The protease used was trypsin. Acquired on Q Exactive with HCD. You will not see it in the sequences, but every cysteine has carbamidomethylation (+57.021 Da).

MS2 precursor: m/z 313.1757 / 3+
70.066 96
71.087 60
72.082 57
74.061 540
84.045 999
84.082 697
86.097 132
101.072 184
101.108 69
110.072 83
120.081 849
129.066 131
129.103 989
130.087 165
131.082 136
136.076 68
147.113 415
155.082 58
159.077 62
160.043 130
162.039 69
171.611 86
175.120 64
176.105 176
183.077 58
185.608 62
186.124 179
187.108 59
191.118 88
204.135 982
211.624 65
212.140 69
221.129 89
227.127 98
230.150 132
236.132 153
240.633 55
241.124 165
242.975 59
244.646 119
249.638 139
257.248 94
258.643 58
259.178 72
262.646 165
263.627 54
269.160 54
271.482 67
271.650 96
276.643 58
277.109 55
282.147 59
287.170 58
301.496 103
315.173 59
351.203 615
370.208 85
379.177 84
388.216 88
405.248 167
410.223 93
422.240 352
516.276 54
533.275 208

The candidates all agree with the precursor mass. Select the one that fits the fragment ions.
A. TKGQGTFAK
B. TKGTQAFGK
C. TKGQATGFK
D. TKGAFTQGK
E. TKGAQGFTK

Chosen: B (TKGTQAFGK). How many b and y ions match? 4 for A, 12 for B, 6 for C, 5 for D and 4 for E.

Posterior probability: 0.99
Annotation: 74.061 y1++, 84.045 imm(Q-NH3), 84.082 imm(K-NH3), 101.072 imm(Q), 101.108 imm(K), 120.081 imm(F), 129.103 y1-H2O, 130.087 y1-NH3, 131.082 int(GT-CO), 147.113 y1, 159.077 int(GT), 176.105 y3++, 185.608 b4-H2O++, 186.124 y2-H2O, 187.108 y2-NH3, 204.135 y2, 211.624 y4++, 212.140 b2-H2O, 230.150 b2, 249.638 b5-H2O++, 258.643 b5++, 259.178 a3, 269.160 b3-H2O, 287.170 b3, 351.203 y3, 370.208 b4-H2O, 388.216 b4, 410.223 y8-NH3++, 422.240 y4, 516.276 b5, 533.275 y5-NH3